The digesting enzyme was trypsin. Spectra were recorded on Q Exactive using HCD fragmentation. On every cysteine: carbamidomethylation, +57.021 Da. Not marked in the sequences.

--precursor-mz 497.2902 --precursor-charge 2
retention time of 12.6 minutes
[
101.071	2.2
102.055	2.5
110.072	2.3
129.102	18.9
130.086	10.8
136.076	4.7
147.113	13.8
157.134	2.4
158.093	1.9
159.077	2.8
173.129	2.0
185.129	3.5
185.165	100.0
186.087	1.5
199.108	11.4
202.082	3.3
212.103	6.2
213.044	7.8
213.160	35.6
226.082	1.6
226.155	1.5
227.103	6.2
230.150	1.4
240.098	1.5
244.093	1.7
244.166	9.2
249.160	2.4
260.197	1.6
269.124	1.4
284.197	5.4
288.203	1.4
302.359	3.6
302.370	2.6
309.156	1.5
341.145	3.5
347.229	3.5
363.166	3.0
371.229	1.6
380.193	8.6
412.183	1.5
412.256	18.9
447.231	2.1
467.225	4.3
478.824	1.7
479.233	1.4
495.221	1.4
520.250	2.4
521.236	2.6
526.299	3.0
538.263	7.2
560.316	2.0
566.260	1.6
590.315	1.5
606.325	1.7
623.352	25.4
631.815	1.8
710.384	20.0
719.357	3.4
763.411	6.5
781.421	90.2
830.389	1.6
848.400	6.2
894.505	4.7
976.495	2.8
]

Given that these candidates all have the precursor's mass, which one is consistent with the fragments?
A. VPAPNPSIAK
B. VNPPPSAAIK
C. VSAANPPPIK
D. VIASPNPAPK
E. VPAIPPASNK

VIASPNPAPK, listed as D.

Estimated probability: 99%
Labelled peaks:
* 129.102 = y1-H2O
* 130.086 = y1-NH3
* 147.113 = y1
* 157.134 = int IA-CO
* 159.077 = int AS
* 185.129 = int IA
* 185.165 = a2
* 212.103 = int PN
* 213.160 = b2
* 226.155 = y2-H2O
* 244.166 = y2
* 284.197 = b3
* 309.156 = int PNP
* 371.229 = b4
* 380.193 = int PNPA
* 412.256 = y4
* 526.299 = y5
* 606.325 = y6-NH3
* 623.352 = y6
* 710.384 = y7
* 763.411 = y8-H2O
* 781.421 = y8
* 894.505 = y9